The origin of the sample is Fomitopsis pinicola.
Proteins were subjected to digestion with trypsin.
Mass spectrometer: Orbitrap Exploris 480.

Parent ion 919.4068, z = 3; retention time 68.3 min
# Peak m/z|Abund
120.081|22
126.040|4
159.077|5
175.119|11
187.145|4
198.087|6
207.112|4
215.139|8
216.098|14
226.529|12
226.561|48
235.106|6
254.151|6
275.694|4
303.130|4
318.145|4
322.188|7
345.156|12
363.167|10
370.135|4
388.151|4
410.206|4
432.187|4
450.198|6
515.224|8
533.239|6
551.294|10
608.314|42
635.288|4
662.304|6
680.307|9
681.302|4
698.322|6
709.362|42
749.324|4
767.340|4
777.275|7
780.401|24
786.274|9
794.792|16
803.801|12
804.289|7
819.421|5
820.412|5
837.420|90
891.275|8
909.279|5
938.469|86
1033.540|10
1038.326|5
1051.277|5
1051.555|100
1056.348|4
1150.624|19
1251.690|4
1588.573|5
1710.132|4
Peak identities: 120.081 = Imm-F | 159.077 = int TG | 175.119 = y1 | 187.145 = int LT-CO | 198.087 = int SQ-H2O | 207.112 = a2 | 215.139 = int LT | 216.098 = int SQ | 235.106 = b2 | 303.130 = int SQS | 322.188 = y2 | 345.156 = b3-H2O | 363.167 = b3 | 410.206 = y9-H2O(2+) | 432.187 = b4-H2O | 450.198 = b4 | 533.239 = b5-H2O | 551.294 = y5 | 608.314 = y6 | 680.307 = b6-H2O | 698.322 = b6 | 709.362 = y7 | 767.340 = b7-H2O | 780.401 = y8 | 819.421 = y9-H2O | 837.420 = y9 | 938.469 = y10 | 1033.540 = y11-H2O | 1051.555 = y11 | 1150.624 = y12 | 1588.573 = b14-H2O
Candidate sequences:
- FSQSTFSC(cam)C(cam)NGDNTVLTGATGGTAFR - 99%
PTMs: carbamidomethylation on C8 and carbamidomethylation on C9; Formula: C114H174N34O42S2; Matched intensity: 74%; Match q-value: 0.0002; Measured neutral mass: 2755.199 Da